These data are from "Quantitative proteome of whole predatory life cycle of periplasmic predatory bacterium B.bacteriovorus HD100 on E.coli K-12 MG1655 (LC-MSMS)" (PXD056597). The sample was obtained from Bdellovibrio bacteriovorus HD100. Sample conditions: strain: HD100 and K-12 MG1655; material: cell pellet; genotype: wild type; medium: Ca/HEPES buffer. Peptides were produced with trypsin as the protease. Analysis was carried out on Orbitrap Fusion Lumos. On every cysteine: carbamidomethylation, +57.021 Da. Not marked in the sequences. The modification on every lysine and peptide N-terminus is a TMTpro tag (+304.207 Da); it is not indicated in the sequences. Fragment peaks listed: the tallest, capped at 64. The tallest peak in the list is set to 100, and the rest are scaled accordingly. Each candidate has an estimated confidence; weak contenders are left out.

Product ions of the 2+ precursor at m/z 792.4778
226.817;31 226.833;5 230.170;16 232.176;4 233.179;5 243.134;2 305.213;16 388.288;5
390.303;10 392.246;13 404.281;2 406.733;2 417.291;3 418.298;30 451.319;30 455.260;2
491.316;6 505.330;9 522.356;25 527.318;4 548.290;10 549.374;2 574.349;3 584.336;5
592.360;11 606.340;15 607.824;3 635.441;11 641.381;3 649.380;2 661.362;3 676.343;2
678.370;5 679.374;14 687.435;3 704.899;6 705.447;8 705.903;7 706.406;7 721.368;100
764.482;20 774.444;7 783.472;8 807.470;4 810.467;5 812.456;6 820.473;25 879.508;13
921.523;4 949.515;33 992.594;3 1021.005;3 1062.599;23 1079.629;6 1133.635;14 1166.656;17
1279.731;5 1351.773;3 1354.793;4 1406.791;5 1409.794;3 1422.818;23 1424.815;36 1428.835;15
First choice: LSSIDEIAK, high
Monoisotopic mass: 1582.9427 Da | Precursor error: -1.1 ppm | Backbone bonds with an ion: 8 of 8 | From protein: CheW2 protein (cheW2, Q6MJF0) | Species: Bdellovibrio bacteriovorus | Precursor neutral mass: 1582.941 Da | Residues whose order the peaks leave open: none
Peak labels: 243.134 (internal-EI), 305.213 (tag ion), 390.303 (a1+), 418.298 (b1+), 451.319 (y1+), 505.330 (b2+), 522.356 (y2+), 574.349 (b3-H2O+), 592.360 (b3+), 635.441 (y3+), 687.435 (b4-H2O+), 705.447 (b4+), 764.482 (y4+), 783.472 (precursor-H2O++), 820.473 (b5+), 879.508 (y5+), 921.523 (a6+), 949.515 (b6+), 992.594 (y6+), 1062.599 (b7+), 1079.629 (y7+), 1133.635 (b8+), 1166.656 (y8+)